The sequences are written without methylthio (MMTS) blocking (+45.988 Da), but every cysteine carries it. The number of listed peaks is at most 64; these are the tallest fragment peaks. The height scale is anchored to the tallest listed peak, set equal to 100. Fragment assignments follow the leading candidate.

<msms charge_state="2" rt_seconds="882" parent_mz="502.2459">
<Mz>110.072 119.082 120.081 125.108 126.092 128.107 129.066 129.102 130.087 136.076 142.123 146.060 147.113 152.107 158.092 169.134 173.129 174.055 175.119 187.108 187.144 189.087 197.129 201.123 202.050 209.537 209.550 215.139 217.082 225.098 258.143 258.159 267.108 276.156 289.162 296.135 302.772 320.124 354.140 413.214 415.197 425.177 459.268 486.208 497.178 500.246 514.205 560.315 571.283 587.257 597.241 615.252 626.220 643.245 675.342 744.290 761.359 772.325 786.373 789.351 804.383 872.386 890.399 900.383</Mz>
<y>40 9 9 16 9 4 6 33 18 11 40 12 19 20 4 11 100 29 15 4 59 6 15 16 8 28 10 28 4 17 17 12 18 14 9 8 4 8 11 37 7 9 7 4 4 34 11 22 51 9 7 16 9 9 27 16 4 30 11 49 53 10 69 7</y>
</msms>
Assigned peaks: y1 (147.113); y2 (276.156); y3 (413.214); y4 (500.246); y5 (571.283); y6 (789.351); y7 (890.399); b2 (215.139); y1-H2O (129.102); y1-NH3 (130.087); y2-H2O (258.143); y6-NH3 (772.325); y7-H2O (872.386); b2-H2O (197.129); b3-H2O (415.197); a2 (187.144); int. SH (225.098); int. HE (267.108); int. ASH (296.135); int. TW[Dioxidation] (320.124); int. SHE (354.140); int. ASHE (425.177); int. W[Dioxidation]ASH (514.205); Imm-H (110.072)
Match: LTW[Dioxidation]ASHEK
Confidence: 90%
Could also be: none
Modifications: dioxidation on W3
Formula: C44H66N12O15
Share of listed intensity explained: 51%
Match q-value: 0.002
Source protein: Protein S100-A9 (S100A9, P06702)
Protein positions: 86-93
Organism: Homo sapiens
Neutral mass: 1002.477 Da

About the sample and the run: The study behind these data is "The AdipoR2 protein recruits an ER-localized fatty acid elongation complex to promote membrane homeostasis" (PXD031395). The study covers Caenorhabditis elegans and Homo sapiens. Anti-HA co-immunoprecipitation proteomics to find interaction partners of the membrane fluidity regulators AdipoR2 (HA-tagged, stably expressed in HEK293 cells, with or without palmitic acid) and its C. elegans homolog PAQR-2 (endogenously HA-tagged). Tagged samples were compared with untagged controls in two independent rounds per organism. Sample details: strain: HEK293; material: cells; genotype: HA::AdipoR2 stable expression; extract: anti-HA immunoprecipitate; method: Q Exactive HF, HCD. Enzymatic digestion was performed using trypsin. Note that fragmentation was by HCD.